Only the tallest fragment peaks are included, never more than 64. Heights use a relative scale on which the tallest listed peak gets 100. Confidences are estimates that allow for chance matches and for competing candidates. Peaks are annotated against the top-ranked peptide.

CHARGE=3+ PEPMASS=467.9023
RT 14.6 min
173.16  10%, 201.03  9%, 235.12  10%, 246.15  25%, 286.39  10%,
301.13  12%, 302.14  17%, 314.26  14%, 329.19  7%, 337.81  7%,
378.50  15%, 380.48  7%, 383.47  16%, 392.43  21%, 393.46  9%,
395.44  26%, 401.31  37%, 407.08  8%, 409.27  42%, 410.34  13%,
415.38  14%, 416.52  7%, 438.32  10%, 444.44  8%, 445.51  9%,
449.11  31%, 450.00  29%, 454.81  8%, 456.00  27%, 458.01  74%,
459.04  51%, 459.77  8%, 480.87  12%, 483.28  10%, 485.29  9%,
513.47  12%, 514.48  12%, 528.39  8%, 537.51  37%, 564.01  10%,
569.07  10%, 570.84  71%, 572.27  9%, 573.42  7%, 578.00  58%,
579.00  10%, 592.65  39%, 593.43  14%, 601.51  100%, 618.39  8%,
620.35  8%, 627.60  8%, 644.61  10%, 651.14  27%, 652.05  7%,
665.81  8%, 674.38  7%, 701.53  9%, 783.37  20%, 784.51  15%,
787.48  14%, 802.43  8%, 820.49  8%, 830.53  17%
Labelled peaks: a2 at 173.16, b2 at 201.03, a3 at 301.13, b3 at 329.19, y9^3 at 401.31, y3 at 409.27, y3+i at 410.34, y6^2 at 415.38, y10^3 at 444.44, y7^2 at 480.87, y8^2 at 537.51, y4 at 572.27, y9^2 at 601.51, y10^2 at 665.81, y5 or b6 at 701.53, b7 at 830.53
First choice: AEQIMKEYPHR, probability 0.99
Elemental formula: C61H96N18O18S
Theoretical neutral mass: 1400.6871 Da
Intensity explained: 29%
Cleavages seen: 7 of 10
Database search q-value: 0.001
Observed mass: 1400.685 Da
Order not shown by the fragments: K6-E7, P9-R11

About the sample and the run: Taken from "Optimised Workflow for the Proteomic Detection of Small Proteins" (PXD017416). The sample comes from Bacillus subtilis subsp. subtilis str. 168. Experimental condition: strain: 168 trp+; material: cells (intracellular proteins); extract: Arg-C digest; method: LTQ Orbitrap Elite, CID. Fragmentation technique: CID. Fragment tolerance: 0.5 m/z.